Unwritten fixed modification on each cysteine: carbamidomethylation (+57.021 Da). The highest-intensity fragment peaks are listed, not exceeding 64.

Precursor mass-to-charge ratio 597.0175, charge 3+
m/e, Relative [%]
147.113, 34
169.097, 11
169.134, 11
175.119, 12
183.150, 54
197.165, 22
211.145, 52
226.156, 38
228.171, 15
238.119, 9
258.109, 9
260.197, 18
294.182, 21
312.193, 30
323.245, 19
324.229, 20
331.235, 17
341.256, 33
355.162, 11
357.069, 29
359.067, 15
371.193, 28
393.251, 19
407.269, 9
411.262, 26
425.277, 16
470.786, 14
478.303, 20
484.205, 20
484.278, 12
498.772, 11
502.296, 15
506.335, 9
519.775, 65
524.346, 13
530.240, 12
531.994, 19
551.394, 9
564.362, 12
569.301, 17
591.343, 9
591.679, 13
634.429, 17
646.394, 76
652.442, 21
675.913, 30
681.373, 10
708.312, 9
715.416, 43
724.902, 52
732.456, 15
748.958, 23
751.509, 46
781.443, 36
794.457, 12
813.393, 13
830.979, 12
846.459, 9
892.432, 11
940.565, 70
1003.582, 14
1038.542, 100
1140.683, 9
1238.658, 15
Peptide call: KVLPITVPKS[Phospho]PAFALK
Confidence in the match: almost certain
Modified residues: phosphorylation on S10
Monoisotopic mass: 1788.0314 Da
Backbone bonds with an ion: 12 of 15
Observed mass: 1788.031 Da
What each peak is:
147.113 y1
169.097 int PA
211.145 b2-NH3
226.156 int PK
228.171 b2
260.197 y2
294.182 int PIT-H2O
312.193 int PIT
323.245 b3-H2O
324.229 b3-NH3
331.235 y3
341.256 b3
411.262 int PITV
425.277 int LPIT
470.786 y9-H3PO4^2
478.303 y4
519.775 y9^2
551.394 b5
564.362 prec-H3PO4^3
591.343 prec-NH3^3
591.679 prec-NH3^3 isotope
634.429 b6-H2O
646.394 y6
652.442 b6
675.913 y13-H3PO4^2
708.312 int PKS[Phospho]PAF
715.416 y7-H3PO4
724.902 y13^2
732.456 y14-H3PO4^2
751.509 b7
781.443 y14^2
813.393 y7
830.979 y15^2
940.565 y9-H3PO4
1038.542 y9
1140.683 y11-H3PO4
1238.658 y11

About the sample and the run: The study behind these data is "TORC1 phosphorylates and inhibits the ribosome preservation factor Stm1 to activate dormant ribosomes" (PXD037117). The study covers Saccharomyces cerevisiae and Homo sapiens. Instrument: Orbitrap Fusion Lumos.